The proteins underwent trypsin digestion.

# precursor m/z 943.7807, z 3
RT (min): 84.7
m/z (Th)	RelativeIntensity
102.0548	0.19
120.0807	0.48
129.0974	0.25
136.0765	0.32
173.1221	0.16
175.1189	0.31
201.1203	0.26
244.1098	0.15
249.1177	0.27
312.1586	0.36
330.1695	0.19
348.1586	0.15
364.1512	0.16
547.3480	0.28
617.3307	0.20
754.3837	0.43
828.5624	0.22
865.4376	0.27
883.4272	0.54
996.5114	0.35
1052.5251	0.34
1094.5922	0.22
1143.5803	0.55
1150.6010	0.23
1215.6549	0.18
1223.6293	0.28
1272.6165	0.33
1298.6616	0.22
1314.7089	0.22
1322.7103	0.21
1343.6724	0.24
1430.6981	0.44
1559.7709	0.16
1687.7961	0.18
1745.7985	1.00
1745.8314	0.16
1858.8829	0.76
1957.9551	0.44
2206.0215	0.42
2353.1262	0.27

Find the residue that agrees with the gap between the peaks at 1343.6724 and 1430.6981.
The interval measures 87.0257 and matches serine (S), residue mass 87.0320.

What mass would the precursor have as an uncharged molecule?
The calculation (m/z − 1.00728) × 3 returns 2828.320 Da.

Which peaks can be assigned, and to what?
y1 at 175.1189 | y5 at 617.3307 | y6 at 754.3837 | y7 at 883.4272 | y8 at 996.5114 | y9 at 1143.5803 | y10 at 1272.6165 | y11 at 1343.6724 | y12 at 1430.6981 | y15 at 1745.7985 | y16 at 1858.8829 | y17 at 1957.9551 | y19 at 2206.0215 | y20 at 2353.1262 | b2 at 201.1203 | b3 at 330.1695 | b3-H2O at 312.1586 | int TM[Oxidation]V at 348.1586 | int SEF at 364.1512 | imm E at 102.0548 | imm F at 120.0807

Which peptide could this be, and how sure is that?
LSEFFTM[Oxidation]VLGEESAEFIEHDIVDR (high, 99%)

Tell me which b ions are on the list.
b2 and b3.

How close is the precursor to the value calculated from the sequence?
That is an error of -0.4 ppm, since the calculated m/z is 943.7811.

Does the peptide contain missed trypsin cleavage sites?
Zero.

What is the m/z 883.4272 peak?
The signal at m/z 883.4272 is annotated y7: the last 7 residues (EHDIVDR), charge 1+.